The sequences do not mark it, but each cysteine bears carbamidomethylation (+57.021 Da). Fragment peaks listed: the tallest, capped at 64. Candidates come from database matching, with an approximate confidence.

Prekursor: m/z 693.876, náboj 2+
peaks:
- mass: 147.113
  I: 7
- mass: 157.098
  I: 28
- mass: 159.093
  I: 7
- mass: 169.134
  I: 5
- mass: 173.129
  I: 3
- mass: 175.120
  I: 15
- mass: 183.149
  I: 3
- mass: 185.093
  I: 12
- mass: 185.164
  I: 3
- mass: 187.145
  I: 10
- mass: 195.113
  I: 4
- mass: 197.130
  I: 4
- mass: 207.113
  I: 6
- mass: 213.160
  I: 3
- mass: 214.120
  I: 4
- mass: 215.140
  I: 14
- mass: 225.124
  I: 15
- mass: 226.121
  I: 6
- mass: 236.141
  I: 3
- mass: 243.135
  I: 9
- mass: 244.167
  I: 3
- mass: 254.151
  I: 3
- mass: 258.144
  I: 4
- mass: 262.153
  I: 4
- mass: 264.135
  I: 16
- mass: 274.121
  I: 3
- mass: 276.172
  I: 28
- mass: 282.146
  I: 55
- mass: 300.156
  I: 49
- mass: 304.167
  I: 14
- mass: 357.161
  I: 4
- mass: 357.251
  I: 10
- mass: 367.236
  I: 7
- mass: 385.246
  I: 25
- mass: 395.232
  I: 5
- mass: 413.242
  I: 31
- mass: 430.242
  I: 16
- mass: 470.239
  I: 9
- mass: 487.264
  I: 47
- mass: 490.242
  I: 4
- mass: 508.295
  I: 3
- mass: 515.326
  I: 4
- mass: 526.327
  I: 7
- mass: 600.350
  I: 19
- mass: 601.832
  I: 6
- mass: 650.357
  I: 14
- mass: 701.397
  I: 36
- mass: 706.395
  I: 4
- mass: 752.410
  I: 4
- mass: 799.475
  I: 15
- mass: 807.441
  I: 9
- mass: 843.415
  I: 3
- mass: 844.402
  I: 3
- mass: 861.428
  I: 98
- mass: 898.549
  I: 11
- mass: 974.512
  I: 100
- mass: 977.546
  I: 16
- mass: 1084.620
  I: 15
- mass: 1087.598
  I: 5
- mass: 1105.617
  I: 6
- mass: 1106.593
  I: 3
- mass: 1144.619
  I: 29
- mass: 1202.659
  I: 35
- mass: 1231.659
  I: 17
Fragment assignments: 175.12: y1 | 215.14: a2 | 225.12: b2-H2O | 226.12: GPA internal | 243.14: b2 | 258.14: SGI internal | 262.15: y2 | 274.12: IC internal | 282.15: b3-H2O | 300.16: b3 | 385.25: a4 | 395.23: b4-H2O | 413.24: b4 | 430.24: y4 | 470.24: y5-NH3 | 487.26: y5 | 526.33: b5 | 600.35: y6 | 701.40: y7 | 843.42: y8-H2O | 844.40: y8-NH3 | 861.43: y8 | 974.51: y9 | 1087.60: y10 | 1144.62: y11 | 1231.66: y12
Assignment: (+42.01)-LSGIICTIGPASR [0.90]
Elemental formula: C59H103N17O19S | Monoisotopic mass: 1385.7337 Da | Intensity explained: 65% | Bond coverage: 11 of 12 | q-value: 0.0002 | Measured neutral mass: 1385.737 Da

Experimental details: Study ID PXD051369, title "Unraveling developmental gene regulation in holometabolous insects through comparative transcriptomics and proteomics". Sample from Bombyx mori. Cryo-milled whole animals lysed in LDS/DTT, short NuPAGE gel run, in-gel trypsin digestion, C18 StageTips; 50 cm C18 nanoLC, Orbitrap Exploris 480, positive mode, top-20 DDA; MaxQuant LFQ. Sample conditions: material: whole animal; time: pupa, day 3 post-pupation; stage: pupa. The protein sample was treated with trypsin for digestion. Tandem mass spectra were obtained on Orbitrap Exploris 480 by means of HCD fragmentation.